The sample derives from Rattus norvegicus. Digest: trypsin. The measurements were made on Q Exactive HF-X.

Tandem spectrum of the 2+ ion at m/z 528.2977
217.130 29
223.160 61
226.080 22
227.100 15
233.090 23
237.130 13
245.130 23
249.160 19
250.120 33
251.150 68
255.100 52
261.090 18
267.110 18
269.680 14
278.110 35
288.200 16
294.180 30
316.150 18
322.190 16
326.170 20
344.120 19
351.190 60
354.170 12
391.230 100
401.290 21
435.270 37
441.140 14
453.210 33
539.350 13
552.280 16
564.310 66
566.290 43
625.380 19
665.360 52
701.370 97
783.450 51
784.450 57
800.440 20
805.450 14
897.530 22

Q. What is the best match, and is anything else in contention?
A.
  HLSDIVPFK: 98%

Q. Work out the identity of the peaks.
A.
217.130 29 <none>
223.160 61 <none>
226.080 22 <none>
227.100 15 <none>
233.090 23 <none>
237.130 13 <none>
245.130 23 <none>
249.160 19 <none>
250.120 33 <none>
251.150 68 <b2>
255.100 52 <none>
261.090 18 <none>
267.110 18 <none>
269.680 14 <none>
278.110 35 <none>
288.200 16 <none>
294.180 30 <y2>
316.150 18 <internal LSD>
322.190 16 <none>
326.170 20 <none>
344.120 19 <none>
351.190 60 <none>
354.170 12 <none>
391.230 100 <y3>
401.290 21 <none>
435.270 37 <none>
441.140 14 <none>
453.210 33 <b4>
539.350 13 <none>
552.280 16 <none>
564.310 66 <none>
566.290 43 <b5>
625.380 19 <none>
665.360 52 <b6>
701.370 97 <none>
783.450 51 <none>
784.450 57 <none>
800.440 20 <none>
805.450 14 <y7>
897.530 22 <none>

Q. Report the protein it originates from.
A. Trifunctional enzyme subunit beta, mitochondrial (Hadhb, Q60587), residues 261 to 269.

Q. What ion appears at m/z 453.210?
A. m/z 453.210 is identified as b4, representing the first 4 residues (HLSD), charge 1+.